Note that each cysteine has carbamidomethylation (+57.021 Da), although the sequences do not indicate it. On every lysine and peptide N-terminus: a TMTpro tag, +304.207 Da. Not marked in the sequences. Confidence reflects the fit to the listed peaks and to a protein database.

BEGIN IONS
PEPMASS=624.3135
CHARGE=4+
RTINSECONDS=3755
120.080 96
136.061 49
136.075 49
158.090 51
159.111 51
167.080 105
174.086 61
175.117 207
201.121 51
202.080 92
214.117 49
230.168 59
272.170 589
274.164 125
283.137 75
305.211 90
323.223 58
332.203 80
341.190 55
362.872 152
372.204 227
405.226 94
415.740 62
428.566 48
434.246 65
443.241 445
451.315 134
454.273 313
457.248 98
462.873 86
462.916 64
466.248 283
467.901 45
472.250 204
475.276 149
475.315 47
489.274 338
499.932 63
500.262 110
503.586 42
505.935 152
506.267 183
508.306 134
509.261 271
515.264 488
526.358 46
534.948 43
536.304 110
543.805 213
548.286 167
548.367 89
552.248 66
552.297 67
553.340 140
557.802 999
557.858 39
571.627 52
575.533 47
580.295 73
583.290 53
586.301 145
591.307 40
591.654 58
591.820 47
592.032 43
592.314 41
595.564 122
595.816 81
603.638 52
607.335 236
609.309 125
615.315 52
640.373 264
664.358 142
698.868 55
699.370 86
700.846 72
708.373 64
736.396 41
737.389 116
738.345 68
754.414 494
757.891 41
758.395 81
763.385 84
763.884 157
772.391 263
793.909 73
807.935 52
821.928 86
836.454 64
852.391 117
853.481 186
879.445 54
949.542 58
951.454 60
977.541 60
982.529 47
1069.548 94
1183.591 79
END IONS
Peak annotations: 557.802 (b7++), 272.170 (y2), 754.414 (y7-H3PO4), 515.264 (b11+++), 443.241 (b9+++), 489.274 (b6++), 454.273 (y4-H3PO4), 640.373 (y6-H3PO4), 772.391 (b11++), 607.335 (b8++), 372.204 (b7+++), 175.117 (y1), 472.250 (b10+++), 853.481 (y8-H3PO4), 548.286 (b12+++), 763.884 (b11-NH3++), 586.301 (b13+++), 664.358 (b9++), 553.340 (y5-H3PO4), 852.391 (y7), 120.080 (imm. F), 1069.548 (y10-H3PO4), 405.226 (b8+++), 202.080 (int NS), 305.211 (tag ion), 699.370 (b10-H2O++ M+1), 821.928 (b12++), 763.385 (b11-H2O++), 1183.591 (y11-H3PO4), 283.137 (int PGQ), 738.345 (y6), 552.248 (y4), 415.740 (b5++), 174.086 (int NS-CO), 977.541 (b6), 951.454 (y8), 949.542 (a6), 698.868 (b10-H2O++), 341.190 (y3-H3PO4), 615.315 (b14+++), 158.090 (y1-NH3), 214.117 (int VN), 982.529 (y9-H3PO4)
Proposed sequence: RPGQSFHVNSEVNSVLS[Phospho]PR
Probability correct: 0.98
Modified residues: phosphorylation on S17
Error: -8.1 ppm
Backbone bonds with an ion: 13 of 18
Observed mass: 2493.225 Da
Order not shown by the fragments: R1-S5, L16-S17

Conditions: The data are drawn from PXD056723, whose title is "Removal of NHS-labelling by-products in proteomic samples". Species listed for the study: Homo sapiens and Bos taurus. Sample details: strain: Expi293; material: cell line tryptic peptides; treatment: pooled quench conditions; extract: phosphopeptide enriched (Zr IMAC); pooled channels: Tris, hydroxylamine, methylamine quench. Enzyme: trypsin. MS2 spectra: HCD, acquired on Orbitrap Ascend.